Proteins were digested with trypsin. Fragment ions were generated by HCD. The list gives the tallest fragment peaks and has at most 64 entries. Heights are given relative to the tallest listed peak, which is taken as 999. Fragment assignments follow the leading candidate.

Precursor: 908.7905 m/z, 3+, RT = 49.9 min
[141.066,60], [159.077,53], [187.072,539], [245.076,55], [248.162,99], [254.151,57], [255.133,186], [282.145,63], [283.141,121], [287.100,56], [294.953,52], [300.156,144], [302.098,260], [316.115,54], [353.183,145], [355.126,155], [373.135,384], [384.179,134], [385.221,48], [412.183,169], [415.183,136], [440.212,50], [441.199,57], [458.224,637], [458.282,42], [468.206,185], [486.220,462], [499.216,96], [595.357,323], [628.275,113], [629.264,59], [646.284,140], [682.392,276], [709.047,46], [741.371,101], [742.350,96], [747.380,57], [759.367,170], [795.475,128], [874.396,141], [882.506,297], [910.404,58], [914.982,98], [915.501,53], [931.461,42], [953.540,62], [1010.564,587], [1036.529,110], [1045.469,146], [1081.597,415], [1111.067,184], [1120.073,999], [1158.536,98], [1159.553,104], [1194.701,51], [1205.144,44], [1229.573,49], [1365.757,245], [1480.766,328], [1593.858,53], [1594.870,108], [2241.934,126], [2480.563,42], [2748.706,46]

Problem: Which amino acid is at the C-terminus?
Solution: K, that is, lysine.

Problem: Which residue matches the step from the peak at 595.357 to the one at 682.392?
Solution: A residue mass of 87.032, that of serine (S), matches the observed gap of 87.035.

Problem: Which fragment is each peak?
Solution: {"1120.073": "y22++", "458.224": "a5", "1010.564": "y10", "187.072": "b2", "486.220": "b5", "1081.597": "y11", "373.135": "b4", "1480.766": "y15", "595.357": "y5", "882.506": "y8", "682.392": "y6", "302.098": "int DEG", "1365.757": "y14", "468.206": "b5-H2O", "1111.067": "y22-H2O++", "412.183": "int PANE", "355.126": "b4-H2O", "300.156": "int EGL", "646.284": "int PANESF", "415.183": "int DEGL", "795.475": "y7", "283.141": "int PAN", "248.162": "y2", "499.216": "int PANES", "282.145": "int EGL-H2O", "953.540": "y9", "287.100": "int N[+0.9840]GN", "245.076": "int DE", "316.115": "b3", "159.077": "a2", "1593.858": "y16", "1194.701": "y12", "385.221": "y3"}

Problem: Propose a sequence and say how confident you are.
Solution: ADEGLPANESFLN[+0.9840]GNLAGASLSPLHTK
Confidence: 98%